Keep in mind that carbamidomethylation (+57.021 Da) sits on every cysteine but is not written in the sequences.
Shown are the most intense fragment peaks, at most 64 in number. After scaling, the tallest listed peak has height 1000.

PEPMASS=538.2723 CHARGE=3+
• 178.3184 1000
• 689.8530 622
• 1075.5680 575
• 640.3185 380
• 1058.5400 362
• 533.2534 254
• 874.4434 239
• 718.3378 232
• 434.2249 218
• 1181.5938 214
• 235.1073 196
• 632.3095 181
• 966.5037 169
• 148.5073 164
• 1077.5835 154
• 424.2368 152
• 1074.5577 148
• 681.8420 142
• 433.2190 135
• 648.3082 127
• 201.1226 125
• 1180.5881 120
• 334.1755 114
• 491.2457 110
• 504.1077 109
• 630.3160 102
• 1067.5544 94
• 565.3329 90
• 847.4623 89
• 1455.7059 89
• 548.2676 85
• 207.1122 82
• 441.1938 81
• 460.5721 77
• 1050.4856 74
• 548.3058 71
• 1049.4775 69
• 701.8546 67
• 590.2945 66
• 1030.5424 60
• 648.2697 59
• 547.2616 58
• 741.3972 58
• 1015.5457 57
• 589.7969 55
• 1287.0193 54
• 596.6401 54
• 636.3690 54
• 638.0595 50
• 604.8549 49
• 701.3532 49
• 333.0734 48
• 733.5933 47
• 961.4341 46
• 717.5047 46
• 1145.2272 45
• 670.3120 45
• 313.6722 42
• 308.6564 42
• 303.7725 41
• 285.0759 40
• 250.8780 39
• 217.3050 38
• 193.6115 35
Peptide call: AYVTIAIGCTGGHHR [confident]
Molecular formula: C69H109N23O20S
Precursor mass error: +0.7 ppm
Matched intensity: 46%
Observed mass: 1611.795 Da
Interpreted peaks: a2 = 207.1122, b2 = 235.1073, b3 = 334.1755, z3 = 433.2190, z3+H = 434.2249, y8^2 = 441.1938, z4+H = 491.2457, y10^2 = 533.2534, z5 = 547.2616, z5+H = 548.2676, b5 = 548.3058, c5 = 565.3329, y11^2 = 589.7969, y11^2+i = 590.2945, z12^2 = 632.3095, c6 = 636.3690, y12^2 = 640.3185, z6 = 648.3082, z13^2 = 681.8420, y13^2 = 689.8530, c9 = 966.5037, z10 = 1049.4775, z10+H = 1050.4856, c10 = 1067.5544, c12-H = 1180.5881, c12 = 1181.5938, c14 = 1455.7059

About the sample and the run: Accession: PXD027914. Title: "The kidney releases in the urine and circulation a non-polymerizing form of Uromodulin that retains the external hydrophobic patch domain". Recorded for this sample: organism: Homo sapiens; method: Orbitrap Fusion Lumos, trypsin digest, EThcD. Enzyme: trypsin. The spectra were recorded with EThcD fragmentation.